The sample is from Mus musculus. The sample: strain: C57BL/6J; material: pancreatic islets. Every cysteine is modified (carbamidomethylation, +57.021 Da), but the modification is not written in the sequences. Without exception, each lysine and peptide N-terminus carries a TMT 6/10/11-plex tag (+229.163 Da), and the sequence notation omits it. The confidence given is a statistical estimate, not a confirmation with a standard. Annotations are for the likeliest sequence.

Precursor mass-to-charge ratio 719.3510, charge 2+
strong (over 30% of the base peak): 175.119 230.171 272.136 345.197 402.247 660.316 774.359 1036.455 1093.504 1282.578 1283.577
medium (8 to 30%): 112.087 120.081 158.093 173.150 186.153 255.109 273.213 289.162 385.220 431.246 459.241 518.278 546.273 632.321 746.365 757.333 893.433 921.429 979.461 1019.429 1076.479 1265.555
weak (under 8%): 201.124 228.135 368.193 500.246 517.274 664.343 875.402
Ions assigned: 175.119 y1 | 289.162 y2 | 402.247 y3 | 517.274 y4 | 664.343 y5 | 979.461 y8 | 1093.504 y9 | 345.197 b1 | 459.241 b2 | 546.273 b3 | 660.316 b4 | 774.359 b5 | 921.429 b6 | 1036.455 b7 | 158.093 y1-NH3 | 272.136 y2-NH3 | 385.220 y3-NH3 | 500.246 y4-NH3 | 875.402 y7-NH3 | 1076.479 y9-NH3 | 757.333 b5-NH3 | 1019.429 b7-NH3 | 431.246 a2 | 518.278 a3 | 632.321 a4 | 746.365 a5 | 893.433 a6 | 228.135 internal LN | 112.087 imm(R-NH3) | 120.081 imm(F) | 230.171 cleaved tag
What it could be:
1. N(+0.98)NSNNFDLNR [99%]
Mods: deamidation on N1; Chemical formula: C56[13C]4H93N18[15N]O22; Calculated mass: 1436.6847 Da; Precursor error: +1.9 ppm; Matched intensity: 81%; Source protein: Carboxypeptidase D (Cpd, O89001); Position in protein: 625-634; Organism: Mus musculus; Order not shown by the fragments: none